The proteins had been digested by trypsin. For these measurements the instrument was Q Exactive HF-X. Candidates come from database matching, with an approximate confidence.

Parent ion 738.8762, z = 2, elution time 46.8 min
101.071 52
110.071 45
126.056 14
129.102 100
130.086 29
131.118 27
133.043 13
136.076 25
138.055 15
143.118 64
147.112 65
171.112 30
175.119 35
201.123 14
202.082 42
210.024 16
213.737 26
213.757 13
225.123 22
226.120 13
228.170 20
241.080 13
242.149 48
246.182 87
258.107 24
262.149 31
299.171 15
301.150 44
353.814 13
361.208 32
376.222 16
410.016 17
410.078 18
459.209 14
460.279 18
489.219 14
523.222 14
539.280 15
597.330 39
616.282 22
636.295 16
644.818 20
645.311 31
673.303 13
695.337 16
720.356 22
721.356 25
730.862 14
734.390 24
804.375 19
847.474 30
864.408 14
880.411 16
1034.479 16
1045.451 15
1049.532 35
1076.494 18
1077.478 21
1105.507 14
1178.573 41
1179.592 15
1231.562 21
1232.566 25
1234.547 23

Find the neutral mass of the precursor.
Computed: 1475.738 Da. Method: (m/z − 1.00728) × 2.

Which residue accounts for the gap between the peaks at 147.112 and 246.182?
The gap comes to 99.070. The residue that fits is valine (V), residue mass 99.068.

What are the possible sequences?
GLQESDLHHVDVK, probability 99%

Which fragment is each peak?
ion	m/z
y_1	147.112
y_2	246.182
y_3	361.208
y_4	460.279
y_5	597.330
y_6	734.390
y_7	847.474
y_9	1049.532
y_10	1178.573
b_2	171.112
b_3	299.171
b_8	880.411
b_11	1231.562
b_11(2+)	616.282
y_1-18	129.102
y_1-17	130.086
y_2-18	228.170
y_11-18(2+)	644.818
y_11-17(2+)	645.311
a_2	143.118
internal HHVD	489.219
Imm-Q	101.071
Imm-H	110.071
b_11 M+1	1232.566

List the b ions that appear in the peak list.
b2, b3, b8 and b11.

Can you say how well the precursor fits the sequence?
A theoretical m/z of 738.8757 puts the error at +0.7 ppm.